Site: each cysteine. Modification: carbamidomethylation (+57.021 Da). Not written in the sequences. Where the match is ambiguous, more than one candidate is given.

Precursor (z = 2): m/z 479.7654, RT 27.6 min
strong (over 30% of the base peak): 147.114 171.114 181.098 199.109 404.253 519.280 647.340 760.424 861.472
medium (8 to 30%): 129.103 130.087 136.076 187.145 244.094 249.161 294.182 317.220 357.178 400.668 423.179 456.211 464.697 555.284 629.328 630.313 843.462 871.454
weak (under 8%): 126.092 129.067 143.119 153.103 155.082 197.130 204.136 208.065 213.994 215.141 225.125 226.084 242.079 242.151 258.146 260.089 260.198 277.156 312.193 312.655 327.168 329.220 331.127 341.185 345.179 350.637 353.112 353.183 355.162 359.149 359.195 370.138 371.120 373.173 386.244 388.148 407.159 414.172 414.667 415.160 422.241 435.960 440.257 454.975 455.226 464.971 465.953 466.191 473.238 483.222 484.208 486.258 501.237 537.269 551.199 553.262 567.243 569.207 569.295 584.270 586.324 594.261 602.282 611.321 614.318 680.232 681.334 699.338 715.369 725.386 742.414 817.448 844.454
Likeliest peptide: PTLQDSGIK (prob. 0.99)
Elemental formula: C41H71N11O15
Precursor error: +3.3 ppm
Bond coverage: 8 of 8
Protein: Sodium-dependent phosphate transport protein 2B (SLC34A2, O95436)
Location: 73-81
Species: Homo sapiens
Observed mass: 957.516 Da
Peak labels:
147.114 y1+
260.198 y2+
317.220 y3+
404.253 y4+
519.280 y5+
647.340 y6+
760.424 y7+
861.472 y8+
199.109 b2+
312.193 b3+
440.257 b4+
555.284 b5+
699.338 b7+
129.103 y1-H2O+
130.087 y1-NH3+
386.244 y4-H2O+
629.328 y6-H2O+
630.313 y6-NH3+
742.414 y7-H2O+
843.462 y8-H2O+
181.098 b2-H2O+
294.182 b3-H2O+
422.241 b4-H2O+
537.269 b5-H2O+
171.114 a2+
187.145 int(TL-CO)
197.130 int(TL-H2O)
215.141 int(TL)
242.079 int(DSG-H2O)
242.151 int(LQ)
244.094 int(QD)
258.146 int(SGI)
260.089 int(DSG)
331.127 int(QDS)
357.178 int(LQD)
373.173 int(DSGI)
388.148 int(QDSG)

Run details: The origin of the sample is Homo sapiens. These are HCD spectra.